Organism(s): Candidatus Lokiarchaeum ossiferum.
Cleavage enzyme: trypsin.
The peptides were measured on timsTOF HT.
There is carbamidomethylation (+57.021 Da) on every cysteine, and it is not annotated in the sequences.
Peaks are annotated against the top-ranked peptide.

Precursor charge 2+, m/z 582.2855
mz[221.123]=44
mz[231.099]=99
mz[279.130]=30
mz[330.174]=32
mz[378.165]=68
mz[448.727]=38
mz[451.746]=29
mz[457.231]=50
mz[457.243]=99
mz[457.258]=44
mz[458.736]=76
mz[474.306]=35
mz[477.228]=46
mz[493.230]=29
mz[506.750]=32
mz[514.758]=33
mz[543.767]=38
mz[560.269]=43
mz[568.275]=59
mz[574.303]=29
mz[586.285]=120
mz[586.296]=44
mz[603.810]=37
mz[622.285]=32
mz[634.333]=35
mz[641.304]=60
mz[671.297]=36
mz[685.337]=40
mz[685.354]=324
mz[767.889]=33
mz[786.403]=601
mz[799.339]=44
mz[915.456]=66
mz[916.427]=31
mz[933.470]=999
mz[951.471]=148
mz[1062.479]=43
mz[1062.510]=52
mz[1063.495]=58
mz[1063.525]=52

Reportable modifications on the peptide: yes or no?
No.

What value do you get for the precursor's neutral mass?
Neutral mass = 2 × (m/z − 1.00728) = 1162.556 Da.

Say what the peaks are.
{"457.24": "y3 +YFK", "586.29": "y4 +E", "685.35": "y5 +V", "786.40": "y6 +T", "933.47": "y7 +F", "1062.51": "y8 +E", "231.10": "b2 +TE", "378.17": "b3 +F", "568.28": "y4-H2O", "915.46": "y7-H2O", "560.27": "b5-H2O", "493.23": "internal TVEY"}

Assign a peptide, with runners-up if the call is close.
TEFTVEYFK
Probability correct: 99%

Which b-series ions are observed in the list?
b2 and b3.

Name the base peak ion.
The ion y7 accounts for m/z 933.470: the last 7 residues (FTVEYFK), charge 1+.

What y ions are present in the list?
y3, y4, y5, y6, y7 and y8.

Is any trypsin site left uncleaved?
No missed cleavages.